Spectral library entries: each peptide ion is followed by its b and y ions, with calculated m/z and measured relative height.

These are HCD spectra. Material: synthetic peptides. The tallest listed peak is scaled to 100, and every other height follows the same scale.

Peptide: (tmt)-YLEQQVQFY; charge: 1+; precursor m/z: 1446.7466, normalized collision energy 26
990.546[100][b6]  1118.604[91][b7]  891.477[80][b5]  1265.673[64][b8]
763.419[29][b4]  635.360[26][b3]  506.318[12][b2]  393.234[8][b1]
1054.520[2][y8]  812.394[1][y6]

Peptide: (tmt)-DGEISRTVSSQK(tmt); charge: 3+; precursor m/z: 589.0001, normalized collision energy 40
376.276[100][y1]  678.398[83][y4]  531.261[76][b3]  710.901[76][y11²⁺]
345.197[64][b1]  644.345[46][b4]  591.366[39][y3]  504.334[29][y2]
617.869[27][y9²⁺]  777.467[27][y5]  878.514[27][y6]  731.377[21][b5]
695.362[17][b11²⁺]  444.243[16][b6²⁺]  402.219[11][b2]  561.327[9][y8²⁺]
517.811[7][y7²⁺]  494.767[6][b7²⁺]  631.333[6][b10²⁺]

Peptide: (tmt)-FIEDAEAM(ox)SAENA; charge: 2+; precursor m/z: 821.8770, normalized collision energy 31
934.472[100][b6]  1005.509[89][b7]  805.429[43][b5]  734.392[38][b4]
1152.544[27][b8]  204.098[18][y2]  619.365[15][b3]  490.323[10][b2]
1239.576[9][b9]  377.239[8][b1]  1310.614[7][b10]  333.140[6][y3]
1439.656[4][b11]  638.245[2][y6]

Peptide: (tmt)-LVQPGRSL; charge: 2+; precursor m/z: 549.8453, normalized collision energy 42
570.381[100][b3]  442.323[77][b2]  343.254[62][b1]  529.309[36][y5]
756.436[35][y7]  440.782[24][b6²⁺]  219.134[18][y2]  724.456[14][b5]
657.368[13][y6]  132.102[10][y1]  484.298[7][b7²⁺]  375.235[5][y3]
432.257[2][y4]

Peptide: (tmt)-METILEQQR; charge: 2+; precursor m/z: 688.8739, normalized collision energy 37
704.385[100][b4]  591.301[83][b3]  175.119[73][y1]  817.469[59][b5]
431.236[52][y3]  490.253[45][b2]  946.512[45][b6]  361.211[35][b1]
887.495[34][y7]  1016.537[28][y8]  673.363[20][y5]  786.447[14][y6]
303.178[12][y2]  560.279[12][y4]  1074.570[11][b7]

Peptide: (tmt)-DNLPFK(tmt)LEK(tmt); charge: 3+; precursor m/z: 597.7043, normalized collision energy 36
610.394[100][y6²⁺]  572.324[61][b3]  345.197[49][b1]  459.240[49][b2]
376.276[45][y1]  587.355[35][b6²⁺]  723.958[35][y8²⁺]  618.402[28][y3]
505.318[27][y2]  666.936[22][y7²⁺]  708.419[20][b8²⁺]  488.334[17][y4²⁺]
643.897[14][b7²⁺]  1219.781[11][y6]  561.868[7][y5²⁺]  669.377[3][b4]
975.660[3][y4]  1122.729[3][y5]

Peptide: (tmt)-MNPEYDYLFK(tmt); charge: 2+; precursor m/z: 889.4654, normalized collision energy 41
475.254[100][b2]  361.211[97][b1]  376.276[69][y1]  979.439[69][b6]
523.344[62][y2]  701.349[33][b4]  799.492[33][y4]  636.428[27][y3]
1142.503[15][b7]  572.306[10][b3]  914.518[10][y5]  1077.582[10][y6]
1303.677[10][y8]  864.412[9][b5]  1255.587[6][b8]  1206.624[3][y7]
1417.720[2][y9]  1402.655[1][b9]

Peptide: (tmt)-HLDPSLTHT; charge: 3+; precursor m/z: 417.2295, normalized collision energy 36
367.229[100][b1]  595.340[38][b3]  298.174[31][b3²⁺]  257.124[22][y2]
184.118[12][b1²⁺]  480.313[11][b2]  358.172[9][y3]  558.288[9][y5]
655.341[5][y6]  779.425[4][b5]  120.066[3][y1]  471.256[3][y4]
240.660[2][b2²⁺]  328.174[2][y6²⁺]  390.216[2][b5²⁺]  346.700[1][b4²⁺]

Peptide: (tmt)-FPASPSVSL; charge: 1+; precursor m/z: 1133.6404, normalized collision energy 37
377.239[100][b1]  545.328[28][b3]  632.361[21][b4]  474.291[15][b2]
502.287[10][y5]  219.134[7][y2]  816.445[6][b6]  318.202[2][y3]
589.319[2][y6]  757.409[2][y8]  915.514[2][b7]

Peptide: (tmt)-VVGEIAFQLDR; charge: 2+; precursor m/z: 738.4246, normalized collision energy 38
175.119[100][y1]  329.239[100][b1]  1147.611[63][y10]  798.492[57][b6]
614.371[54][b4]  727.455[44][b5]  1048.542[34][y9]  428.307[27][b2]
945.561[22][b7]  862.478[20][y7]  1301.730[18][b10]  1073.619[16][b8]
749.394[11][y6]  485.328[9][b3]  403.230[7][y3]  290.146[6][y2]
531.289[6][y4]  678.357[6][y5]

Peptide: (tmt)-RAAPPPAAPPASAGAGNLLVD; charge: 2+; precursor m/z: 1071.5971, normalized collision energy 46
386.271[100][b1]  961.578[96][b8]  528.346[75][b3]  890.541[59][b7]
457.308[56][b2]  721.409[11][b14²⁺]  233.113[10][y2]  613.864[10][b11²⁺]
625.398[10][b4]  657.380[10][b12²⁺]  819.504[8][b6]  578.345[4][b10²⁺]
692.899[4][b13²⁺]  722.451[3][b5]  756.928[3][b15²⁺]  1226.721[3][b11]
1384.790[3][b13]  785.439[1][b16²⁺]  829.441[1][y9]  1058.631[1][b9]
1313.753[1][b12]  1441.811[1][b14]

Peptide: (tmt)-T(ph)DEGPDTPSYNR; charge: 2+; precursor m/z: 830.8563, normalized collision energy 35
737.358[100][y6]  636.310[26][y5]  1006.459[26][y9]  924.355[25][b6]
1135.501[22][y10]  526.211[20][b2]  175.119[15][y1]  655.254[15][b3]
411.184[14][b1]  1250.528[13][y11]  949.437[9][y8]  712.275[8][b4]
289.162[5][y2]  452.225[4][y3]  809.328[3][b5]  1025.403[3][b7]
539.257[2][y4]  852.385[2][y7]  1372.551[1][b10]

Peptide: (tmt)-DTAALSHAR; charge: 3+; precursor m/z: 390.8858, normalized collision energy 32
588.319[100][b4]  470.247[87][y4]  517.282[83][b3]  446.245[39][b2]
175.119[38][y1]  383.215[28][y3]  583.331[28][y5]  246.156[17][y2]
192.111[16][y3²⁺]  654.368[15][y6]  345.197[12][b1]  235.627[11][y4²⁺]
701.403[8][b5]  788.435[4][b6]  292.169[3][y5²⁺]  725.405[2][y7]

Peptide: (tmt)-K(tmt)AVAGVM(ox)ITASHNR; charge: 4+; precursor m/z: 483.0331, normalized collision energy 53
443.300[100][b5²⁺]  414.789[54][b4²⁺]  379.270[50][b3²⁺]  329.736[28][b2²⁺]
175.119[20][y1]  492.834[13][b6²⁺]  294.218[10][b1²⁺]  584.290[10][y5]
289.162[8][y2]  513.253[8][y4]  685.338[7][y6]  885.592[6][b5]
426.221[5][y3]  587.428[5][b1]  658.465[4][b2]  213.614[3][y3²⁺]
757.534[3][b3]  828.571[3][b4]  257.130[1][y4²⁺]  798.422[1][y7]